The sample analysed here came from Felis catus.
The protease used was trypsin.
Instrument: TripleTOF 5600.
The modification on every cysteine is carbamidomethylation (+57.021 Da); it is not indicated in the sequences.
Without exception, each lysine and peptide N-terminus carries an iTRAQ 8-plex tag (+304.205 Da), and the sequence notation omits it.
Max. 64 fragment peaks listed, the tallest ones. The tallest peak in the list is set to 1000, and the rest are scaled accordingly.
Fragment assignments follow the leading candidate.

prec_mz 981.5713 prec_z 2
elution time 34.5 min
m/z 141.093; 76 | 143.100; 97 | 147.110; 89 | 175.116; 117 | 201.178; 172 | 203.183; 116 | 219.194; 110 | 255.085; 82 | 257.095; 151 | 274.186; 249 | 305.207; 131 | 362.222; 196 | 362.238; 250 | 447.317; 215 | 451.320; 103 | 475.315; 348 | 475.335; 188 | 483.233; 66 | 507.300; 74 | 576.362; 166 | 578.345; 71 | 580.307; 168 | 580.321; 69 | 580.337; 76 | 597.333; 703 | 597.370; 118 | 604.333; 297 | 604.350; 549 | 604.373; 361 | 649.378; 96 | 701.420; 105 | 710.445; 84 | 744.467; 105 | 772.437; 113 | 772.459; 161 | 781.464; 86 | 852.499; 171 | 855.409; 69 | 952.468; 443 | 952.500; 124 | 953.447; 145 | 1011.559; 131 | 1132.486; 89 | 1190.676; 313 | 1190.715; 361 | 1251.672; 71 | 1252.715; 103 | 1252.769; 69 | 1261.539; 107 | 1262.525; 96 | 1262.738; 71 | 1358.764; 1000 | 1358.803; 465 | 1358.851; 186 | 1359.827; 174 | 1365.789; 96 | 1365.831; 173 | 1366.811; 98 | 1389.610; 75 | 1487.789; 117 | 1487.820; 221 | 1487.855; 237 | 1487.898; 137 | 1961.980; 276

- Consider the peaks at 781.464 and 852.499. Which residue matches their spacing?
  Taking the difference yields 71.035, in agreement with alanine (A), residue mass 71.037.

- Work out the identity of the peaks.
  1358.764 is y14, 597.333 is y5, 604.350 is b3, 475.315 is b2, 1190.676 is y12, 362.238 is b1, 274.186 is y2, 1487.820 is y15, 447.317 is a2, 852.499 is y8, 580.307 is y5-NH3, 576.362 is a3, 772.459 is b5, 1011.559 is b8, 175.116 is y1, 701.420 is b4, 1252.715 is b11, 1365.789 is b12, 781.464 is y7

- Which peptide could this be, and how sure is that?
  GLEPAPAAVAALPPEVR (99%)

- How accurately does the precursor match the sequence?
  With a calculated m/z of 981.5699, the error comes to +1.4 ppm.

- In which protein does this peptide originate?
  DMAP1-binding domain-containing protein (DIP2B, A0ABI8AD05), residues 5 to 21.

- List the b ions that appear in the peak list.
  b1, b2, b3, b4, b5, b8, b11 and b12.